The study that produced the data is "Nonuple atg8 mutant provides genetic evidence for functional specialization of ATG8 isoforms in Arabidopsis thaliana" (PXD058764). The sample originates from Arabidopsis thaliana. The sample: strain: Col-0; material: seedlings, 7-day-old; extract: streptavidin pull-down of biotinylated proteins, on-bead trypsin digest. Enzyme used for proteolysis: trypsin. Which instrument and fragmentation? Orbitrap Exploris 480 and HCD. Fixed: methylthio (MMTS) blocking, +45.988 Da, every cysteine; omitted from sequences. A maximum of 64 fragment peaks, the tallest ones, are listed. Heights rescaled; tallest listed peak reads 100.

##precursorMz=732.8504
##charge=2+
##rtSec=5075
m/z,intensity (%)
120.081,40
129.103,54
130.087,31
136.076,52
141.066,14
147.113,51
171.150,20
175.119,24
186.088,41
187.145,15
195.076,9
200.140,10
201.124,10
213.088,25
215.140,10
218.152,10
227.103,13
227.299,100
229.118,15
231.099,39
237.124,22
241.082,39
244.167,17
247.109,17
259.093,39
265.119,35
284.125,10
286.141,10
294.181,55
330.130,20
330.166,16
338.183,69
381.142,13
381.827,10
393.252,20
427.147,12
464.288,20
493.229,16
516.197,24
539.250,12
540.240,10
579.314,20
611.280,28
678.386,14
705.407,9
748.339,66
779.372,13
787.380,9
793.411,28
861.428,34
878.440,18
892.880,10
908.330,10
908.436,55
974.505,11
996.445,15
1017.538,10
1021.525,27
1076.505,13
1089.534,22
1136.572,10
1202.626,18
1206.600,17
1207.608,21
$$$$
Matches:
  EEANLDDVDAVFK, 90%
PTMs: none
Chemical formula: C63H97N15O25
Observed mass: 1463.686 Da
Residues the ladder does not order: none
Peak identities: [(120.081, "imm F"), (129.103, "y1-H2O"), (130.087, "y1-NH3"), (147.113, "y1"), (231.099, "a2"), (241.082, "b2-H2O"), (259.093, "b2"), (286.141, "internal VDA"), (294.181, "y2"), (330.130, "b3"), (393.252, "y3"), (427.147, "b4-NH3"), (464.288, "y4"), (539.250, "b5-H2O"), (579.314, "y5"), (678.386, "y6"), (793.411, "y7"), (908.436, "y8"), (1021.525, "y9"), (1206.600, "y11"), (1207.608, "y11 iso1")]